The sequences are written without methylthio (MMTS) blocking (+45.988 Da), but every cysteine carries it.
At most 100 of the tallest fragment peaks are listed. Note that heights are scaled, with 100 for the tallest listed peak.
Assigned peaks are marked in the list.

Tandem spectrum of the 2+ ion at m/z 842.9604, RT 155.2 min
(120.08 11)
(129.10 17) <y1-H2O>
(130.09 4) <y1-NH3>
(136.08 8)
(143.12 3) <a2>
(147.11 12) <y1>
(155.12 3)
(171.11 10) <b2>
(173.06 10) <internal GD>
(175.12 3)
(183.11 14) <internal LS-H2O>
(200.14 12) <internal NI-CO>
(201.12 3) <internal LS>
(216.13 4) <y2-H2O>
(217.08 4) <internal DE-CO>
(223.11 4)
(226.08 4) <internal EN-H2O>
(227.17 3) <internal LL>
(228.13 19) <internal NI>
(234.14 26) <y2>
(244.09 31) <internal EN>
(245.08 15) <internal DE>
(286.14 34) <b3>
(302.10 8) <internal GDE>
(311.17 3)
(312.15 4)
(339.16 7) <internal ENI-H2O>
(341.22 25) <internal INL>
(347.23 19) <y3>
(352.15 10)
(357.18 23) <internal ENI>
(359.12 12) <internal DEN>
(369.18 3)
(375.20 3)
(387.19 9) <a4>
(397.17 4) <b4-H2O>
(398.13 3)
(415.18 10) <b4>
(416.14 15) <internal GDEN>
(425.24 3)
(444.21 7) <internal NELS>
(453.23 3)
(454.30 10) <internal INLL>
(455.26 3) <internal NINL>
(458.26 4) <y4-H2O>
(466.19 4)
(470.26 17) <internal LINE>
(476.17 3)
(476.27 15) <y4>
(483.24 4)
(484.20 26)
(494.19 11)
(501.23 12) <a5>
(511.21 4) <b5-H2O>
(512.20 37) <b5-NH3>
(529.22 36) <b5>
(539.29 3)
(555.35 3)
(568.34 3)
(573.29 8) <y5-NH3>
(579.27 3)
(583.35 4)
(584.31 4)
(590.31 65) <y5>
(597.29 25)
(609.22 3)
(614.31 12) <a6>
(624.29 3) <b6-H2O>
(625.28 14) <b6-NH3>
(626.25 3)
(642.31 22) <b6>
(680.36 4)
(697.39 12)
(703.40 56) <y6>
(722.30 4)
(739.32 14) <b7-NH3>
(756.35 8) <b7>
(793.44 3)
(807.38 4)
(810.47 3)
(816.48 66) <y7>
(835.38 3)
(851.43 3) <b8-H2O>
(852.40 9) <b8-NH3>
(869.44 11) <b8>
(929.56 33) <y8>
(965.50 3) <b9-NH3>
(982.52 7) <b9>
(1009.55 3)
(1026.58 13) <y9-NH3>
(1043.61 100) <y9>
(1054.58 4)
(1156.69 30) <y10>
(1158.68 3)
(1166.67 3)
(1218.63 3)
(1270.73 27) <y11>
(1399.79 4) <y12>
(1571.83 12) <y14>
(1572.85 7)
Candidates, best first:
* IGDENINLLINELSK	0.99
Mods: none
Chemical formula: C73H125N19O26
Mass error: +1.1 ppm
Share of listed intensity explained: 83%
Cleavages seen: 14 of 14
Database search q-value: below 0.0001
Protein match: eIF-2-alpha kinase activator GCN1 (GCN1, P33892)
Residues: 2503-2517
Organism: Saccharomyces cerevisiae
Neutral mass: 1683.906 Da

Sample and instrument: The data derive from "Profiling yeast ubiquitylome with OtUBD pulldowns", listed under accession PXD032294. Source species: Saccharomyces cerevisiae. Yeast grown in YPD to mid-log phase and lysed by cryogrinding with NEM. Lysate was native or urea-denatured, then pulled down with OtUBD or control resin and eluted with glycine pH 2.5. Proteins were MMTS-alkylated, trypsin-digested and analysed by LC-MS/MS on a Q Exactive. Conditions of this sample: material: whole cell lysate, affinity pulldown eluate; medium: YPD; time: mid-exponential phase. Proteolysis: trypsin. Spectrometer: Q Exactive.